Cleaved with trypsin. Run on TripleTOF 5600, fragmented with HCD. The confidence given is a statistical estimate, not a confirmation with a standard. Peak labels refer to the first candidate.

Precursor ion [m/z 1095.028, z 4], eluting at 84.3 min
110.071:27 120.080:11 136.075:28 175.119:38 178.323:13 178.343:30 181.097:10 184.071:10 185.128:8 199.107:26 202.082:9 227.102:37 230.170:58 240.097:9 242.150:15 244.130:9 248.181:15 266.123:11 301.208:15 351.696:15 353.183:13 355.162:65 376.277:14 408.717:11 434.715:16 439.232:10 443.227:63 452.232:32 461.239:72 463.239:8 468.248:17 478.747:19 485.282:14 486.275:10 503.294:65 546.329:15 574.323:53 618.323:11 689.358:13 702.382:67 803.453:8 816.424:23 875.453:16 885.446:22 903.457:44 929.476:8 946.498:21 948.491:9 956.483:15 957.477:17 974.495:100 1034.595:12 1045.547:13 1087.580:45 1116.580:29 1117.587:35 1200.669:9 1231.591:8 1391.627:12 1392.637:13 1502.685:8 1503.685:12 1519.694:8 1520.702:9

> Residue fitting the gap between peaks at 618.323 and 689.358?
The spacing comes out at 71.035. That corresponds to alanine (A), residue mass 71.037.

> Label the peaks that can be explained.
974.50 = b7 | 461.24 = b2 | 702.38 = b4 | 355.16 = internal PEQ | 503.29 = y4 | 443.23 = b2-H2O | 230.17 = whole tag | 574.32 = b3 | 1087.58 = b8 | 903.46 = b6 | 175.12 = y1 | 227.10 = internal PE | 1117.59 = y10 13C | 1116.58 = y10 | 136.08 = immonium Y | 110.07 = immonium H | 199.11 = internal TP | 816.42 = b5 | 885.45 = b6-H2O | 946.50 = a7 | 468.25 = internal PEQL | 956.48 = b7-H2O | 546.33 = a3 | 242.15 = internal LQ | 301.21 = b1 | 485.28 = y4-H2O | 1045.55 = y9 | 689.36 = y6 | 1392.64 = y12 13C | 1391.63 = y12 | 266.12 = internal HQ | 618.32 = y5 | 120.08 = immonium F | 184.07 = internal NS-H2O | 181.10 = internal TP-H2O | 1520.70 = y13 13C | 202.08 = internal NS | 1200.67 = b9 | 1519.69 = y13 | 185.13 = internal AI

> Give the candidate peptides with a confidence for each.
[TMT6plex]-AC[Carbamidomethyl]LQNSAIIATPEQLQAAYEDGFHQC[Carbamidomethyl]DAGWLADQTVR
Probability correct: 99%
Could also be: nothing close

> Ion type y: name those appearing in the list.
y1, y4, y5, y6, y9, y10, y12 and y13.

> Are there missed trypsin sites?
There are none.

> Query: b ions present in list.
b1, b2, b3, b4, b5, b6, b7, b8 and b9.

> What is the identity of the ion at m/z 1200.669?
Peak at m/z 1200.669, assigned b9: the first 9 residues (ACLQNSAII), charge 1+.